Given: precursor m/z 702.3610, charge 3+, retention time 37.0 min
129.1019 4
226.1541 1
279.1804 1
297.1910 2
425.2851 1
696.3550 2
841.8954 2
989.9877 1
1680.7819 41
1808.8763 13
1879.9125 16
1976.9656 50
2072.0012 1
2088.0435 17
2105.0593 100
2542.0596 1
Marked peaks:
| m/z | ion |
|---|---|
| 1680.7819 | y14 |
| 1808.8763 | y15 +K |
| 1879.9125 | y16 +A |
| 1976.9656 | y17 +P |
| 226.1541 | b2 +KP |
| 297.1910 | b3 +A |
| 425.2851 | b4 +K |
| 279.1804 | b3-H2O |
| 696.3550 | prec-H2O+++ |
| 2105.0593 | prec |
Best hit: KPAKPMSQMRMATPMLMR
P(correct): 0.60
Neutral mass: 2104.061 Da

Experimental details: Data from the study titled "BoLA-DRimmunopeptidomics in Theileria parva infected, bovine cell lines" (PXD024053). Derived from Bos taurus. The peptides were not produced by a protease digestion step.